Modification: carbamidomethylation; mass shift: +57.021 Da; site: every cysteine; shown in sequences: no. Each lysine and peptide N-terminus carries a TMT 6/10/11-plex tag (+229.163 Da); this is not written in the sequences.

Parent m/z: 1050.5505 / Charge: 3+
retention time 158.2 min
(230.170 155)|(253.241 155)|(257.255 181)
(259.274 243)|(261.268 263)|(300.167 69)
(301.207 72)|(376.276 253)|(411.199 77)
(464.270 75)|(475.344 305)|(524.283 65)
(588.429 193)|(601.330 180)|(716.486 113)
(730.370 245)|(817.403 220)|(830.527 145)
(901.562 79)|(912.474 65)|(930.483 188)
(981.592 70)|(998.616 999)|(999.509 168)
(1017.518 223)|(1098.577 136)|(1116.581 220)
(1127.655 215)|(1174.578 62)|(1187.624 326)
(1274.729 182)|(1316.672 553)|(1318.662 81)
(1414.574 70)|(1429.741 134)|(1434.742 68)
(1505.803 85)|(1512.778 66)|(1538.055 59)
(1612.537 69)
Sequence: AYHESLSVAEITNACFEPANQLVK - firm
Mods: only the fixed ones
Precursor mass error: +0.9 ppm
Neutral mass: 3148.630 Da
Identified fragments: 376.28 y(1) | 475.34 y(2) | 588.43 y(3) | 716.49 y(4) | 830.53 y(5) | 901.56 y(6) | 998.62 y(7) | 1127.66 y(8) | 1274.73 y(9) | 1434.74 y(10) | 1505.80 y(11) | 301.21 b(1) | 464.27 b(2) | 601.33 b(3) | 730.37 b(4) | 817.40 b(5) | 930.48 b(6) | 1017.52 b(7) | 1116.58 b(8) | 1187.62 b(9) | 1316.67 b(10) | 1429.74 b(11) | 981.59 y(7)-NH3 | 912.47 b(6)-H2O | 999.51 b(7)-H2O | 1098.58 b(8)-H2O | 1512.78 b(12)-H2O | 411.20 internal PANQ | 524.28 internal PANQL | 230.17 tag ion

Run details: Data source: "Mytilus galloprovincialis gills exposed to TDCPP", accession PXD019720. The sample under study is from Mytilus galloprovincialis. The sample: run type: fraction series; material: gills; mixed conditions: control, solvent control (acetone) and TDCPP 10 µg/L at 7 and 28 days; extract: high pH reversed-phase peptide fraction; fraction: fraction 7. Digestion of the proteins employed trypsin. The mass spectrometer was LTQ Orbitrap Elite.